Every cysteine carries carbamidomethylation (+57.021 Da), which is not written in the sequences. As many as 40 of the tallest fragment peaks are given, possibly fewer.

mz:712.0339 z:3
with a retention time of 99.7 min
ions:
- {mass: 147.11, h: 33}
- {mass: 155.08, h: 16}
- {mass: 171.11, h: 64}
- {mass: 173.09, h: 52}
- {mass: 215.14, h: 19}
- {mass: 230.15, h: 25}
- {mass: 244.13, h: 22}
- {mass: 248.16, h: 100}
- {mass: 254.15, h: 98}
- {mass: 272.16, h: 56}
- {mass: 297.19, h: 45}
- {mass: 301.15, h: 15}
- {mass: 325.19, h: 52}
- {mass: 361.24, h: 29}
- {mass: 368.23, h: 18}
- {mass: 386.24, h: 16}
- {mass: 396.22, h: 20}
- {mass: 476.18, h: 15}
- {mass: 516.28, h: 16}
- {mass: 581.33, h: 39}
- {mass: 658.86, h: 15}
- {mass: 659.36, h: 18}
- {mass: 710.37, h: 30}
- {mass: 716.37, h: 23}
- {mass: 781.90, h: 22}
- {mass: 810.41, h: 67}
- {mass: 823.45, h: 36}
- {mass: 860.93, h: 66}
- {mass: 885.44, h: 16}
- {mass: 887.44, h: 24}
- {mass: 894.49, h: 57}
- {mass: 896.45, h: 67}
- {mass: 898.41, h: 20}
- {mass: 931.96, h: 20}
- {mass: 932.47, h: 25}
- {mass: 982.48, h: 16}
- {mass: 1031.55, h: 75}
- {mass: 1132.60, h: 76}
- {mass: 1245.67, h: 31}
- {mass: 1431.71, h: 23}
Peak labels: 248.16 is y2, 254.15 is b3-18, 1132.60 is y10, 1031.55 is y9, 810.41 is y15(2+), 896.45 is y17(2+), 860.93 is y16(2+), 171.11 is b2, 894.49 is y8, 272.16 is b3, 325.19 is b4-18, 173.09 is int(TA), 581.33 is y5, 823.45 is y7, 147.11 is y1, 710.37 is y6, 361.24 is y3, 230.15 is y2-18, 716.37 is y13(2+), 781.90 is y14(2+), 244.13 is int(TAA), 396.22 is b5-18, 931.96 is y18(2+), 215.14 is int(LT), 659.36 is y12(2+)+i, 516.28 is y9(2+), 155.08 is int(TA-18), 658.86 is y12(2+), 301.15 is int(AATG)
Possible peptides:
1) GLTAATGMDALTHAIEGYITK - very strong
Mods: none
Intensity explained: 83%
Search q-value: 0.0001

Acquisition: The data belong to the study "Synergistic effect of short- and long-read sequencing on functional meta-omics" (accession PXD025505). Sample details: organism: human gut metagenome; material: feces; clinical group: healthy; extract: protein fraction from sequential DNA/RNA/protein extraction, in-gel tryptic digest. The peptides come from proteins digested with trypsin. MS instrument: Q Exactive HF.